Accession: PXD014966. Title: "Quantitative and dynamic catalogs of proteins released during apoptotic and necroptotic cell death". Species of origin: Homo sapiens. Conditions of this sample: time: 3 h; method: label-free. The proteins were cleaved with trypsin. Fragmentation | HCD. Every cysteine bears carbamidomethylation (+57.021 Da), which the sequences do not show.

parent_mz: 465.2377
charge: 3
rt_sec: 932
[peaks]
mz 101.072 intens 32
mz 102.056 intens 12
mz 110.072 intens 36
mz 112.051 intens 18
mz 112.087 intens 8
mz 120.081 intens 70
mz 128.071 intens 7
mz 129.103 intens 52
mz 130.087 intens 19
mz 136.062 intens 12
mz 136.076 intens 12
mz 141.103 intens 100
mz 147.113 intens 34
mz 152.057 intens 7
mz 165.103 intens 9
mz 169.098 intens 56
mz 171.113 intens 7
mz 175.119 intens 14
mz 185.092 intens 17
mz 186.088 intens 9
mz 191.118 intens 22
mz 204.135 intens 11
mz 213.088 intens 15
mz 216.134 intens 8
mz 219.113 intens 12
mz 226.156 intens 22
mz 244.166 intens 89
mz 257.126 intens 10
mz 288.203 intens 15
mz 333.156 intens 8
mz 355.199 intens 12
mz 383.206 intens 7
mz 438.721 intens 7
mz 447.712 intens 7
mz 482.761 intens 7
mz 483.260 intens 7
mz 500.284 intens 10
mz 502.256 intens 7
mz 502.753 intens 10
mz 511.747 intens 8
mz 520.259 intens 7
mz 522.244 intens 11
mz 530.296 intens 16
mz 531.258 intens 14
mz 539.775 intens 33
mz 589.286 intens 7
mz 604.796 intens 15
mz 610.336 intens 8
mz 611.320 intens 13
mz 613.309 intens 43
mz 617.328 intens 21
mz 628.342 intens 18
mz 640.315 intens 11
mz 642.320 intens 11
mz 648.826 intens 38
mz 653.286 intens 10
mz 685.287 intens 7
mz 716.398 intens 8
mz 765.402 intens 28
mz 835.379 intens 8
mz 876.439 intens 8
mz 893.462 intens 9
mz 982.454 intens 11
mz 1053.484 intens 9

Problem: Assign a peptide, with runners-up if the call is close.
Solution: PAFGQQHQQQPK (99%)

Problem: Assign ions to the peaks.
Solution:
147.113: y1+
244.166: y2+
500.284: y4+
628.342: y5+
765.402: y6+
383.206: y6++
893.462: y7+
539.775: y9++
613.309: y10++
648.826: y11++
169.098: b2+
447.712: b8++
511.747: b9++
129.103: y1-H2O+
130.087: y1-NH3+
226.156: y2-H2O+
355.199: y3-NH3+
483.260: y4-NH3+
611.320: y5-NH3+
876.439: y7-NH3+
438.721: y7-NH3++
502.753: y8-NH3++
531.258: y9-NH3++
604.796: y10-NH3++
640.315: y11-NH3++
141.103: a2+
186.088: internal GQ
191.118: internal AF-CO
219.113: internal AF
257.126: internal QQ
333.156: internal FGQ
522.244: internal QQHQ
101.072: imm. Q
110.072: imm. H
120.081: imm. F

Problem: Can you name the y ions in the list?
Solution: y1, y2, y4, y5, y6, y7, y9, y10 and y11.

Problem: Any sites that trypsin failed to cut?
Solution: No missed sites.

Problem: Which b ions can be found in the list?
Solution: b2, b8 and b9.

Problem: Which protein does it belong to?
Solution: YLP motif-containing protein 1 (YLPM1, P49750), residues 842 to 853.